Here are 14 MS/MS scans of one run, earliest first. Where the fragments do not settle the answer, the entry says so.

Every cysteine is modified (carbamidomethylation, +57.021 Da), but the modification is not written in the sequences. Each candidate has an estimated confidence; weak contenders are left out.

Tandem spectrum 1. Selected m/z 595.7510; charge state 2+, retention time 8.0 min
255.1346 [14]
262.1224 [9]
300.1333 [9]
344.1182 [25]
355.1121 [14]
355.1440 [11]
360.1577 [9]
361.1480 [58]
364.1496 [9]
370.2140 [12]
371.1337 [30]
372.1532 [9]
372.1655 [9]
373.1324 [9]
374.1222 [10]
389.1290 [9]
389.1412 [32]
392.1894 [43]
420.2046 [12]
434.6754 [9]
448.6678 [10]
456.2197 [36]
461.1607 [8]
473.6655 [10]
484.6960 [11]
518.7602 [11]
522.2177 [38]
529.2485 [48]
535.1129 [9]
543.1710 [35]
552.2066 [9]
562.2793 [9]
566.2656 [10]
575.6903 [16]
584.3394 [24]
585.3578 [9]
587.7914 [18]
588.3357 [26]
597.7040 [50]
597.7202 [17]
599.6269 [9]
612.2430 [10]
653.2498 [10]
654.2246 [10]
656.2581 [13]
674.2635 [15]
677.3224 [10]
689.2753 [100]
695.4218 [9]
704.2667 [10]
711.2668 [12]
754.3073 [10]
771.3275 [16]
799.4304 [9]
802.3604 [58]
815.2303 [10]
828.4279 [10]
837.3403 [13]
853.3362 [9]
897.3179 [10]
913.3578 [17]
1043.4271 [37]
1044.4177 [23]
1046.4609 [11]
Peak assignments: 392.1894 -> y4, 529.2485 -> y5 +H, 689.2753 -> y6 +C, 802.3604 -> y7 +I, 1043.4271 -> y10 +DGS(-h2o), 522.2177 -> y10(2+), 389.1412 -> b4, 913.3578 -> b9, 371.1337 -> b4-18, 361.1480 -> a4, 355.1121 -> internal-CHG
Putative peptide: FDGS(-h2o)ICHGGMK
Estimated probability: 0.45
Could also be: FD(-h2o)GSICHGGMK, 0.45
Too few site-determining ions to place the modification firmly.

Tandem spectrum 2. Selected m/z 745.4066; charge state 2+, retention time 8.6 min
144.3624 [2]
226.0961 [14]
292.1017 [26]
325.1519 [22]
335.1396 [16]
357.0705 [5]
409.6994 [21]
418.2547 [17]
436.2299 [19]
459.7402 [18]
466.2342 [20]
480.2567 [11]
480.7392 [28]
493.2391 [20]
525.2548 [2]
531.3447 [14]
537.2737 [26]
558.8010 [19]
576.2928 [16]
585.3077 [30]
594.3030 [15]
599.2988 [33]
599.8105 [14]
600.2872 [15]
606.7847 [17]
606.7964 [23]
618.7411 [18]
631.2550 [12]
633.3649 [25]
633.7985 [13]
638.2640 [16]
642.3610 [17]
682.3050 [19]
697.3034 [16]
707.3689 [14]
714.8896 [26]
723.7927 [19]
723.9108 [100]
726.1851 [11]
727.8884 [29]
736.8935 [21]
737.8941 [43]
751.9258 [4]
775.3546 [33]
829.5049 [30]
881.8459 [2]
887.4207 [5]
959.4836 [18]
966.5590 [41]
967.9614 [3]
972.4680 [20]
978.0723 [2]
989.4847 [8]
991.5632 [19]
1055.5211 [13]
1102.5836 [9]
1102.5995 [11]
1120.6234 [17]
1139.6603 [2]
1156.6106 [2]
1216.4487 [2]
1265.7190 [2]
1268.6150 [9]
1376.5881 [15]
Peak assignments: none made
Putative peptide: no confident match

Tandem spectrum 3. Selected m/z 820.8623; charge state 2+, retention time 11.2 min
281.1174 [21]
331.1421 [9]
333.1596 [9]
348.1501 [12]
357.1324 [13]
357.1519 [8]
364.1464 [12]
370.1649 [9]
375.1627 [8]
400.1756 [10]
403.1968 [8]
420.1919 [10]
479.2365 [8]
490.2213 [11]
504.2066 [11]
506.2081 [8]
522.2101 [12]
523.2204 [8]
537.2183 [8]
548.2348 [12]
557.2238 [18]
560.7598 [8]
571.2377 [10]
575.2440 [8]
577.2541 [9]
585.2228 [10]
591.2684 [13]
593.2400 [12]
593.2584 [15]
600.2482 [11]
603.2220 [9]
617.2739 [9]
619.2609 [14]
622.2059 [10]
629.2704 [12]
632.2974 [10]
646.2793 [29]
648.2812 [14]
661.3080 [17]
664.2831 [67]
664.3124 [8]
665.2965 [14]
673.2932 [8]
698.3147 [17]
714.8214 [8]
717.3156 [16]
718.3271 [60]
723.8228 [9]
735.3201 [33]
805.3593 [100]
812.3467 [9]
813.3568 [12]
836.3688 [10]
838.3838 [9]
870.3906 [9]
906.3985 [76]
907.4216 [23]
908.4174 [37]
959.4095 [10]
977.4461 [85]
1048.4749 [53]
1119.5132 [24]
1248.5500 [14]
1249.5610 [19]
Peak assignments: 661.3080 -> y7, 718.3271 -> y8 +G, 805.3593 -> y9 +S, 906.3985 -> y10 +T, 977.4461 -> y11 +A, 1048.4749 -> y12 +A, 1119.5132 -> y13 +A, 1248.5500 -> y14 +E, 698.3147 -> y15(2+) +F, 522.2101 -> b5, 593.2400 -> b6 +A, 664.2831 -> b7 +A, 735.3201 -> b8 +A, 836.3688 -> b9 +T, 375.1627 -> b4-18, 504.2066 -> b5-18, 575.2440 -> b6-18, 646.2793 -> b7-18, 717.3156 -> b8-18, 812.3467 -> parent-17(2+), 348.1501 -> internal-FEA, 364.1464 -> internal-SFE, 1249.5610 -> y14 M+1
Putative peptide: GTSFEAAATSGGT(-h2o)ASSEK
Estimated probability: 0.30
Could also be: GTSFEAAATSGGTAS(-h2o)SEK, 0.20; GTSFEAAATSGGTASS(-h2o)EK, 0.20; GTSFEAAATSGGTASSE(-h2o)K, 0.15
Too few site-determining ions to place the modification firmly.

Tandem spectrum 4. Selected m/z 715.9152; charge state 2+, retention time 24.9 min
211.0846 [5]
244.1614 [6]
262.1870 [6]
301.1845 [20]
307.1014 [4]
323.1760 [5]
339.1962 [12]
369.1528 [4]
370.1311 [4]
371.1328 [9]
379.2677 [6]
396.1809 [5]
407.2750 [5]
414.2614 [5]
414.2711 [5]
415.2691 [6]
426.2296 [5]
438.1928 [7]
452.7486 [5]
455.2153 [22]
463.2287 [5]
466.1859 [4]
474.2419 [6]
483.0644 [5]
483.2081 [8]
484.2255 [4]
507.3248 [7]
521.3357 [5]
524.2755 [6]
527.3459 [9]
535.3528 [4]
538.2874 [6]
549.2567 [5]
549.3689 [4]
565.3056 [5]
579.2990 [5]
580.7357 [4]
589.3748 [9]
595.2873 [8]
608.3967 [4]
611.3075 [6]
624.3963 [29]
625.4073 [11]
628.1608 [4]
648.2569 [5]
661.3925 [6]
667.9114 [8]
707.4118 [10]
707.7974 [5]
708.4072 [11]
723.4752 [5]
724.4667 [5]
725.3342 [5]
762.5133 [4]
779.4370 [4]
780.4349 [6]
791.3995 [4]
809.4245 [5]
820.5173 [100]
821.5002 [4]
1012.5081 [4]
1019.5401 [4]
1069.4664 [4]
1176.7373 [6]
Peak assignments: 244.1614 -> y2 +PK, 301.1845 -> y3 +G, 414.2711 -> y4 +I, 527.3459 -> y5 +L, 624.3963 -> y6 +P, 723.4752 -> y7 +V, 820.5173 -> y8 +P, 370.1311 -> b4, 483.2081 -> b5 +L, 611.3075 -> b6 +K, 452.7486 -> b9(2+) +PVP, 466.1859 -> b5-17, 707.4118 -> parent-17(2+)
Putative peptide: N(-nh3)ASNLKPVPLIGPK
Estimated probability: 0.35
Could also be: NASN(-nh3)LKPVPLIGPK, 0.35
Too few site-determining ions to place the modification firmly.

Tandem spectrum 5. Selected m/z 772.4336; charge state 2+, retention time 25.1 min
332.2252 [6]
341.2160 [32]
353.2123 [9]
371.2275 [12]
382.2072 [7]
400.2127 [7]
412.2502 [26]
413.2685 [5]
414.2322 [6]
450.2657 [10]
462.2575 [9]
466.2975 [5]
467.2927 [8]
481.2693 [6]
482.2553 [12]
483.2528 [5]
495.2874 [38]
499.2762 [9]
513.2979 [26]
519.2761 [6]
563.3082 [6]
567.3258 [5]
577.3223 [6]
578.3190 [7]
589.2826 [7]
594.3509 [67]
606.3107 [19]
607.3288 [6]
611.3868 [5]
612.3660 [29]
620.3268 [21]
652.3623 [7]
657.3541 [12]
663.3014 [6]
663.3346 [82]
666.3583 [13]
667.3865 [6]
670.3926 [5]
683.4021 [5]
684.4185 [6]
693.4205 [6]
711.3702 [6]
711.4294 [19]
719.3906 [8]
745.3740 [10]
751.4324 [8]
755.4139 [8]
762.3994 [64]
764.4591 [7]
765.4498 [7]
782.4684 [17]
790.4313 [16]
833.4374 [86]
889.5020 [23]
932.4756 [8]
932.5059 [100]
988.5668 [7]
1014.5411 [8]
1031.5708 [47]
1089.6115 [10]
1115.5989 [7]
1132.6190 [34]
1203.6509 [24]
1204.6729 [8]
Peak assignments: 462.2575 -> y4, 519.2761 -> y5 +G, 606.3107 -> y6 +S, 663.3346 -> y7 +G, 762.3994 -> y8 +V, 833.4374 -> y9 +A, 932.5059 -> y10 +V, 1031.5708 -> y11 +V, 1132.6190 -> y12 +T, 1203.6509 -> y13 +A, 666.3583 -> y14(2+) +Q, 341.2160 -> b3 +VLQ, 412.2502 -> b4 +A, 513.2979 -> b5 +T, 612.3660 -> b6 +V, 711.4294 -> b7 +V, 782.4684 -> b8 +A, 589.2826 -> y6-17, 745.3740 -> y8-17, 1014.5411 -> y11-17, 1115.5989 -> y12-17, 657.3541 -> y14-18(2+), 495.2874 -> b5-18, 594.3509 -> b6-18, 693.4205 -> b7-18, 764.4591 -> b8-18, 765.4498 -> b8-17, 371.2275 -> internal-ATVV, 400.2127 -> internal-QATV, 414.2322 -> internal-LQAT
Putative peptide: VLQATVVAVGSGSK(carb)GK
Estimated probability: 0.75
Could also be: none

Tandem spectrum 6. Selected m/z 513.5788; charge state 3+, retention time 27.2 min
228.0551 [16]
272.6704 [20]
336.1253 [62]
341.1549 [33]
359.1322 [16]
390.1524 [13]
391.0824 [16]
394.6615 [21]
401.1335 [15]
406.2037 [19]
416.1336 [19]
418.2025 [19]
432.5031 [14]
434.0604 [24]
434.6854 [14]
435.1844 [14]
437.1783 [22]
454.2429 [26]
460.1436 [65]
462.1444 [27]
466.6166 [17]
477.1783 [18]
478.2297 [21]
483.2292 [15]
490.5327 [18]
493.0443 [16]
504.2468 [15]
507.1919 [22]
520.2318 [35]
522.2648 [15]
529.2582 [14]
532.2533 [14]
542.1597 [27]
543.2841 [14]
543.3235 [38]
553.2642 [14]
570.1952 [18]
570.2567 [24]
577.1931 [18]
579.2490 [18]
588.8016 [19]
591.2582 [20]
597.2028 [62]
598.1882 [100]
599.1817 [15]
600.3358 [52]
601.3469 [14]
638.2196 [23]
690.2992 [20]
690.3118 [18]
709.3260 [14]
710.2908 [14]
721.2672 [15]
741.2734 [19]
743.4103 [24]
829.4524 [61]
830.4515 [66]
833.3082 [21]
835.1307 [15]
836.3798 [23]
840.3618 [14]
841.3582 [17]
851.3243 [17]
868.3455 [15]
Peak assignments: 543.3235 -> y4, 600.3358 -> y5 +G, 829.4524 -> y8 +SAA, 588.8016 -> y11(2+) +D(-h2o)HI, 460.1436 -> b4, 597.2028 -> b5 +H, 710.2908 -> b6 +I, 868.3455 -> b8 +SA, 434.6854 -> b8(2+), 390.1524 -> b7-18(2+), 840.3618 -> a8, 435.1844 -> b8(2+) M+1
Putative peptide: CTTD(-h2o)HISAAGPWLK
Estimated probability: 0.15
Could also be: CT(-h2o)TDHISAAGPWLK, 0.10; CTT(-h2o)DHISAAGPWLK, 0.10
Too few site-determining ions to place the modification firmly.

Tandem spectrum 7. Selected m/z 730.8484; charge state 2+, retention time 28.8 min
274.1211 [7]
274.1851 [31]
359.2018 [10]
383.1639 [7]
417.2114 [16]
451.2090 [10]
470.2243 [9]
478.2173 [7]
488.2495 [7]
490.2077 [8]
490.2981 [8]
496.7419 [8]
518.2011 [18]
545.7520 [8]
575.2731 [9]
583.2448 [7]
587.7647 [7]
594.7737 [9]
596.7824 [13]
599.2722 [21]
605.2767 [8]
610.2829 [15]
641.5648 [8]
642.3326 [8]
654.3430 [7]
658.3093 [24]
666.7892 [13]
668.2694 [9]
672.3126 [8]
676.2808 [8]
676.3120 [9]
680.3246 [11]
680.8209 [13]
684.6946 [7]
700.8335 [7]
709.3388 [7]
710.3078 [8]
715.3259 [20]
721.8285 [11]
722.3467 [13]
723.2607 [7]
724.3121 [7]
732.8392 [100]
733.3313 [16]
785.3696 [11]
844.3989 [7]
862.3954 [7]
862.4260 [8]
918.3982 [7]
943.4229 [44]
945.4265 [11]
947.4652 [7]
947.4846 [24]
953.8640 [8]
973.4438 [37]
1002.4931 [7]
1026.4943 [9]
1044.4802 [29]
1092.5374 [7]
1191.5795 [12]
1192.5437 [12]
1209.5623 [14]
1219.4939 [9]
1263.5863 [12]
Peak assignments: 274.1851 -> y2 +VR, 575.2731 -> y5 +EGD, 658.3093 -> y6 +T(-h2o), 844.3989 -> y8 +SV, 973.4438 -> y9 +E, 1044.4802 -> y10 +A, 1191.5795 -> y11 +F, 680.3246 -> y13(2+) +PA, 417.2114 -> b4, 488.2495 -> b5 +A, 478.2173 -> y9-18(2+), 1026.4943 -> y10-18, 587.7647 -> y11-17(2+), 599.2722 -> b6-18, 785.3696 -> b8-18, 721.8285 -> parent-18(2+), 722.3467 -> parent-17(2+), 680.8209 -> y13(2+) M+1
Putative peptide: TPAFAESVT(-h2o)EGDVR
Estimated probability: 0.65
Could also be: TPAFAE(-h2o)SVTEGDVR, 0.15; TPAFAES(-h2o)VTEGDVR, 0.05
Too few site-determining ions to place the modification firmly.

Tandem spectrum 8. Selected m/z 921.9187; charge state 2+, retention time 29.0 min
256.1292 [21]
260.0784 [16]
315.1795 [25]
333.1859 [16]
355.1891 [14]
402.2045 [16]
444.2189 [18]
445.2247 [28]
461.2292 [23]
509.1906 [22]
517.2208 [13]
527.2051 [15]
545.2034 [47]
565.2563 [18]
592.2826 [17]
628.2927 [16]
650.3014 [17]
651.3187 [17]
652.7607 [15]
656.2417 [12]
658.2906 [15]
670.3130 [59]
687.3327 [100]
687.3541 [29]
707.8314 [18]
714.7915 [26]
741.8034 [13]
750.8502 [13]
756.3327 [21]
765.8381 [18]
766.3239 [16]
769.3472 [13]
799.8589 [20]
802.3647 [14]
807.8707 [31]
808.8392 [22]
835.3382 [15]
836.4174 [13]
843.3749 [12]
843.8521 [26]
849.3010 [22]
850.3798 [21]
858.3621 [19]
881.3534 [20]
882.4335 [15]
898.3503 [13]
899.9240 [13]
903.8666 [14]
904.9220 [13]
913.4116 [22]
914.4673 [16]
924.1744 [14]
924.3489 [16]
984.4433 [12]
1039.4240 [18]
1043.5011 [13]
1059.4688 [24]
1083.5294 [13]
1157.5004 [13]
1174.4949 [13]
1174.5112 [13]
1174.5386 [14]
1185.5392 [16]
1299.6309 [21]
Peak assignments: 333.1859 -> y2 +WK, 687.3541 -> y5 +PEQ, 802.3647 -> y6 +D, 1185.5392 -> y10, 750.8502 -> y13(2+) +SDI, 807.8707 -> y14(2+) +N, 658.2906 -> b6, 315.1795 -> y2-18, 444.2189 -> y3-17, 670.3130 -> y5-17, 527.2051 -> b5-18, 913.4116 -> parent-17(2+)
Putative peptide: DLNSDIGT(-h2o)DKDPEQWK
Estimated probability: 0.20
Could also be: DLNSDIGTD(-h2o)KDPEQWK, 0.10
Too few site-determining ions to place the modification firmly.

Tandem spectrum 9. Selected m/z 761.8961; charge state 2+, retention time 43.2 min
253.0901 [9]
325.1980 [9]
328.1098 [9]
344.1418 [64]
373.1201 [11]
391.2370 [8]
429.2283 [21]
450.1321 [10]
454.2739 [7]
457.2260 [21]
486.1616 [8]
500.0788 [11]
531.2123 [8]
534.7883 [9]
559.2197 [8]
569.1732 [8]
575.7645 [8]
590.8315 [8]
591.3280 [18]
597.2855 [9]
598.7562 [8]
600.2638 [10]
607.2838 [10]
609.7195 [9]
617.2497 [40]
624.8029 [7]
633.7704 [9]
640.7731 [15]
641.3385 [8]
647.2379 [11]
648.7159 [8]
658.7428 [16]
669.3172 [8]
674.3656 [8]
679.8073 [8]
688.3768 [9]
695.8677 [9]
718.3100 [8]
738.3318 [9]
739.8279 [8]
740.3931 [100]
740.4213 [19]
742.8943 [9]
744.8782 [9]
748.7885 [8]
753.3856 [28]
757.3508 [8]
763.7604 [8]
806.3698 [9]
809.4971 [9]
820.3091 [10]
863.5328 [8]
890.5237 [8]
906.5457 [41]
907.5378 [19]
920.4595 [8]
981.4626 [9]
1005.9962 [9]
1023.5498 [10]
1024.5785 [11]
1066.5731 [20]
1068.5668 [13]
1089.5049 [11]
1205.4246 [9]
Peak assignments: 809.4971 -> y6, 906.5457 -> y7 +P, 1066.5731 -> y8 +C, 344.1418 -> b3 +DLD, 457.2260 -> b4 +I, 617.2497 -> b5 +C, 695.8677 -> y11-17(2+), 429.2283 -> a4, 753.3856 -> parent-17(2+)
Putative peptide: DLDICPLHK(carb)LQK
Estimated probability: 0.35
Could also be: none

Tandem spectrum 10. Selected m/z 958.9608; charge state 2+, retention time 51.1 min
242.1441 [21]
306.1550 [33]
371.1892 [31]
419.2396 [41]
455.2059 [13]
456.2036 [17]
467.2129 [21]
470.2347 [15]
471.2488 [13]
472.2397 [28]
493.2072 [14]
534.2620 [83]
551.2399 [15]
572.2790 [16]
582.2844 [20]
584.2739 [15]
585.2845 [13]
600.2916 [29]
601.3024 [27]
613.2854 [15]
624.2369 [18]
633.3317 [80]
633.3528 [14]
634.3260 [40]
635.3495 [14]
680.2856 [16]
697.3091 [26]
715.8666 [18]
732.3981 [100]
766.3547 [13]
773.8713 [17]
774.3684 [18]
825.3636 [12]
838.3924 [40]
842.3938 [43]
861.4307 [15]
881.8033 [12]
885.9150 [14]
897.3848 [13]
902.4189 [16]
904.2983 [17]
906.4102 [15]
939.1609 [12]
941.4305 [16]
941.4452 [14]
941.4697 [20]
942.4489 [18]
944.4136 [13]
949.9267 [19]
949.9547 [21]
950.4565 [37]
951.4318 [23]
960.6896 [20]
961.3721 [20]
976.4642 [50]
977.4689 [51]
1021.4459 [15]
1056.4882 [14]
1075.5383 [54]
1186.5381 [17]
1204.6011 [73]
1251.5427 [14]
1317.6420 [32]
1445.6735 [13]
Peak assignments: 306.1550 -> y2 +MR, 419.2396 -> y3 +I, 534.2620 -> y4 +D, 633.3317 -> y5 +V, 732.3981 -> y6 +V, 861.4307 -> y7 +E, 976.4642 -> y8 +D, 1075.5383 -> y9 +V, 1317.6420 -> y11 +NQ, 1445.6735 -> y12 +Q, 773.8713 -> y13(2+) +T, 838.3924 -> y14(2+) +Q(deam), 902.4189 -> y15(2+) +Q, 242.1441 -> b2 +LQ, 371.1892 -> b3 +Q(deam), 472.2397 -> b4 +T, 600.2916 -> b5 +Q, 842.3938 -> b7 +NQ, 941.4697 -> b8 +V, 1056.4882 -> b9 +D, 455.2059 -> b4-17, 582.2844 -> b5-18, 697.3091 -> b6-17, 825.3636 -> b7-17, 949.9547 -> parent-18(2+), 950.4565 -> parent-17(2+), 774.3684 -> y13(2+) M+1, 977.4689 -> y8 M+1
Putative peptide: LQQ(deam)TQNQVDEVVDIMR
Estimated probability: 0.80
Could also be: LQ(deam)QTQNQVDEVVDIMR, 0.15
Too few site-determining ions to place the modification firmly.

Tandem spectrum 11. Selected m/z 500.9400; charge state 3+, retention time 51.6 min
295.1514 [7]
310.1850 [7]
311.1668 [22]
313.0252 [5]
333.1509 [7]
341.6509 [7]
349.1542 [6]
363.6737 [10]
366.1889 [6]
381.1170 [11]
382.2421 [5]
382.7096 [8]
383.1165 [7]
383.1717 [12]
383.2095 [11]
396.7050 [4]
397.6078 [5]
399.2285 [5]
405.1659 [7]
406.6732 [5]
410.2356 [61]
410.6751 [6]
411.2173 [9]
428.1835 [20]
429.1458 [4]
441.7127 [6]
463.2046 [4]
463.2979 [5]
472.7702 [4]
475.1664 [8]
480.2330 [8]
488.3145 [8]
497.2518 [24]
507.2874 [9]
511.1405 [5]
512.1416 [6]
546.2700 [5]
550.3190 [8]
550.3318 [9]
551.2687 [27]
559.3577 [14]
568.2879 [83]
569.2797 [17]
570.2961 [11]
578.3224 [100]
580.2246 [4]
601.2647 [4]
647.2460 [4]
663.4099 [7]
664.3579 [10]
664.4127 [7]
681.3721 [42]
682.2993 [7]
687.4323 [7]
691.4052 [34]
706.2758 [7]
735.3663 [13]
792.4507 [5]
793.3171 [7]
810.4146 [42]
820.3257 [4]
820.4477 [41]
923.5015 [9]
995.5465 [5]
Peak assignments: none made
Putative peptide: no peptide assigned

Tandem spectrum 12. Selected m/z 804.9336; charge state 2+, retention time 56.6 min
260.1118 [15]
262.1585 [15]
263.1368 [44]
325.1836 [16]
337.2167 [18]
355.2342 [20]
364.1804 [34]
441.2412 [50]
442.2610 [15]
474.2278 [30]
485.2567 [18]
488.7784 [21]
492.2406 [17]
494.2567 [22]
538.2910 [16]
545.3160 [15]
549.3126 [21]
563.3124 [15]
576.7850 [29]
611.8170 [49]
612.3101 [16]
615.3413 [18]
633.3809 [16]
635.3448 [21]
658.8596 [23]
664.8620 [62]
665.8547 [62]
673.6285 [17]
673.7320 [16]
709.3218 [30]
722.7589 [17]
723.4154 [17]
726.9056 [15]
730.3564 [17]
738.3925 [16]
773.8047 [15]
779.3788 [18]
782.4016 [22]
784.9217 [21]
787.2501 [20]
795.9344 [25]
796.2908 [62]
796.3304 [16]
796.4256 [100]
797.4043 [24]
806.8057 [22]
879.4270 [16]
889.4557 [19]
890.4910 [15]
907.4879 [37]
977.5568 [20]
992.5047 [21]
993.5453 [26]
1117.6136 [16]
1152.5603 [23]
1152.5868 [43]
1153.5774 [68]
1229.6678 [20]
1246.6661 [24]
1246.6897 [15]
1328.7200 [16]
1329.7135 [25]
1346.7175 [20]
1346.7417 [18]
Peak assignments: 263.1368 -> y2 +PF, 364.1804 -> y3 +T, 492.2406 -> y4 +Q, 355.2342 -> b3 +QLI, 907.4879 -> b8, 1117.6136 -> b10 +PI, 1346.7417 -> b12 +QT, 474.2278 -> y4-18, 337.2167 -> b3-18, 494.2567 -> b9-17(2+), 1328.7200 -> b12-18, 1329.7135 -> b12-17, 664.8620 -> b12-18(2+), 795.9344 -> parent-18(2+), 796.4256 -> parent-17(2+), 442.2610 -> internal-ILTN
Putative peptide: QLILTNHSPIQTPF
Estimated probability: 0.55
Could also be: none

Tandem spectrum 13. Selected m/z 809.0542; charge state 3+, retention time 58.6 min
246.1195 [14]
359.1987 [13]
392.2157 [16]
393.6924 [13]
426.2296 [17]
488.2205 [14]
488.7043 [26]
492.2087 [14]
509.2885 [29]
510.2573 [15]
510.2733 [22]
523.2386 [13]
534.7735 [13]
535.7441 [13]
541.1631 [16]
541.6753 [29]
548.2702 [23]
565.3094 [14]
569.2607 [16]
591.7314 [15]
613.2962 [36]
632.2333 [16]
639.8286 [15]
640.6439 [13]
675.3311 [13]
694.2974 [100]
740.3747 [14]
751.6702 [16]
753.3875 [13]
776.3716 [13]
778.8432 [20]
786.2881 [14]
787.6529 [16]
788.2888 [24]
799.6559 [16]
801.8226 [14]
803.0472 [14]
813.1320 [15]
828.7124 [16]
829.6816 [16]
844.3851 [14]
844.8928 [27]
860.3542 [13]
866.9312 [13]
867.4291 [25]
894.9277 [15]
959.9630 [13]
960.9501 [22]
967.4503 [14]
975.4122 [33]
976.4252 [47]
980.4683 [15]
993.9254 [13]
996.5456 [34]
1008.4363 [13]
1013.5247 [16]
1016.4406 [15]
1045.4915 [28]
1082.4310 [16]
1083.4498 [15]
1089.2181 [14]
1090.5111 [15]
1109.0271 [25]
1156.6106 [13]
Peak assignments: none made
Putative peptide: unidentified

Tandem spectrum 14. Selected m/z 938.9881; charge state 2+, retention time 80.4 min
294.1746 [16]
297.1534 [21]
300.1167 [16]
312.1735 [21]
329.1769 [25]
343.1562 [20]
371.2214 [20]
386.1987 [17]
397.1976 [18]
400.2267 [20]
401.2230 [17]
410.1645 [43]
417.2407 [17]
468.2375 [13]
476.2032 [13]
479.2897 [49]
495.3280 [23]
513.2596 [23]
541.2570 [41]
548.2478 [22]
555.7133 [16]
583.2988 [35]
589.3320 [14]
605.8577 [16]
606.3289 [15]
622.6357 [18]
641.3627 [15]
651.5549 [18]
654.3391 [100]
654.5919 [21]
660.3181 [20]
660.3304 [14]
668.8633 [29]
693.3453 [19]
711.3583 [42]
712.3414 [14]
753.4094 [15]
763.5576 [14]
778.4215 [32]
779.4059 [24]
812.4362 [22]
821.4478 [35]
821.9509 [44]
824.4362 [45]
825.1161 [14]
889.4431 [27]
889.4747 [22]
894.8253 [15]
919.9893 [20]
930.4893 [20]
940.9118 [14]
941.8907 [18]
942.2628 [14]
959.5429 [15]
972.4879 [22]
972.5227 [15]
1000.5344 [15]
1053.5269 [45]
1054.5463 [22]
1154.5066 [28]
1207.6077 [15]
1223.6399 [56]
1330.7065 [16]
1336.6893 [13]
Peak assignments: 479.2897 -> y4, 778.4215 -> y7 +GQN, 1053.5269 -> y9 +FQ, 1223.6399 -> y11 +GL, 668.8633 -> y12(2+) +L, 541.2570 -> b6, 654.3391 -> b7 +L, 711.3583 -> b8 +G, 824.4362 -> b9 +L, 889.4431 -> y8-17, 410.1645 -> b5-18, 693.3453 -> b8-18, 513.2596 -> a6, 930.4893 -> parent-17(2+), 300.1167 -> internal-PDS, 371.2214 -> internal-SGLL, 583.2988 -> internal-PDSGLL
Putative peptide: APDSGLLGLFQGQNPLLH
Estimated probability: 0.90
Could also be: none
Precursor mass error: -12.1 ppm; Order not shown by the fragments: A1-L6, F10-Q11, G12-N14, P15-H18

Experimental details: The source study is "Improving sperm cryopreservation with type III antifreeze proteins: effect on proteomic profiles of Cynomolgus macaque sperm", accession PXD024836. Conditions of this sample: organism: Macaca fascicularis; material: sperm. Peptides were generated by digestion with trypsin. Instrument of acquisition: timsTOF Pro.